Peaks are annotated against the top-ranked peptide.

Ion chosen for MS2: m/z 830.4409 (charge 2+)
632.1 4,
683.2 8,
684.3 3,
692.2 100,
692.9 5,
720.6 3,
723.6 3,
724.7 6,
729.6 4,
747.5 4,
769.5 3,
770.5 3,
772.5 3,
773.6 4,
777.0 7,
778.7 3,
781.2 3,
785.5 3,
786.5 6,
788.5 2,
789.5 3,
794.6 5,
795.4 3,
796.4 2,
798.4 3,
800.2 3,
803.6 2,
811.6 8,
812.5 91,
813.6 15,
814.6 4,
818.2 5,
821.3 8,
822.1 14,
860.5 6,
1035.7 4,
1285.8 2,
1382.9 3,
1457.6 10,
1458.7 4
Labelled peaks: 747.5 -> y6, 860.5 -> y7 +I, 1285.8 -> y11, 1382.9 -> y12 +P, 692.2 -> y12++, 773.6 -> y13++ +Y, 729.6 -> y6-H2O, 772.5 -> a7, 821.3 -> p-H2O++
Top hit: NYPPNTIIHHQIGR
Confidence: high
Theoretical neutral mass: 1658.8641 Da
Error: +1.9 ppm
Bond coverage: 5 of 13
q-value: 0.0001
Precursor neutral mass: 1658.867 Da
Order not fixed by the main ion series: P4-I7, H9-R14

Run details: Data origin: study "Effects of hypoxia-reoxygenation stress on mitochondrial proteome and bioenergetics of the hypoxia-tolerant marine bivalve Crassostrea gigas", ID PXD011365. Species of origin: Magallana gigas. Experimental condition: material: gill mitochondria; extract: phosphoprotein-enriched mitochondrial proteins. Digested with trypsin. Fragment masses are of low resolution, good to about 0.5 m/z.